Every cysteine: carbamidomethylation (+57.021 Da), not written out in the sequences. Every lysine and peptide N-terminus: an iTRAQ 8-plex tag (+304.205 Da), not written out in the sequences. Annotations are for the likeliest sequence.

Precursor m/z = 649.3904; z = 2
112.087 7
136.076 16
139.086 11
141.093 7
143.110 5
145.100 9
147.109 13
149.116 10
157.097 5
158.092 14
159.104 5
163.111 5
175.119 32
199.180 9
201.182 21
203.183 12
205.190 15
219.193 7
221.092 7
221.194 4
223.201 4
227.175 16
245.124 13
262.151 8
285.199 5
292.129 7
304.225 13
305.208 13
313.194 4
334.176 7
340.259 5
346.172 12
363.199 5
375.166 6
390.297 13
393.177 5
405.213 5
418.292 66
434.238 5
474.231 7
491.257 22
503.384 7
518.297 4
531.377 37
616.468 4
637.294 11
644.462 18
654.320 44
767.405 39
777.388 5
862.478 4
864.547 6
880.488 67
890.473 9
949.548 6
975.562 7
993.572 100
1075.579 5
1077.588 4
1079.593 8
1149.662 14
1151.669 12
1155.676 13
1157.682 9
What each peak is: immonium R-17 112.087; immonium Y 136.076; y1-17 158.092; y1 175.119; int LI-28 199.180; int YG 221.092; int LI 227.175; y2-17 245.124; y2 262.151; int YGA 292.129; int IYG 334.176; y3-17 346.172; y3 363.199; a1 390.297; int YGAT 393.177; int IYGA 405.213; b1 418.292; y4 434.238; y5-17 474.231; y5 491.257; a2 503.384; b2 531.377; a3 616.468; y6-17 637.294; b3 644.462; y6 654.320; y7 767.405; y8-18 862.478; b5 864.547; y8 880.488
First choice: LLIYGATSR
Probability: 99%
PTMs: only the fixed ones; Chemical formula: C52[13C]7H100N15[15N]O16; Calculated mass: 1296.7708 Da; Error: -3.5 ppm; Precursor neutral mass: 1296.766 Da; Order not shown by the fragments: none

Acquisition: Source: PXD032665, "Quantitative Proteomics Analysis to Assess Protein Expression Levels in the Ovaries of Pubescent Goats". Sample: Capra hircus. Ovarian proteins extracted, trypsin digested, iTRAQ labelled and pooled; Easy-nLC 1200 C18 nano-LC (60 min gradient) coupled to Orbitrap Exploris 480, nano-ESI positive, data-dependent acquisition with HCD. Recorded for this sample: strain: Anhui white goat; material: ovary; itraq mix: prepubertal and pubertal ovaries. Proteins were cut into peptides with trypsin.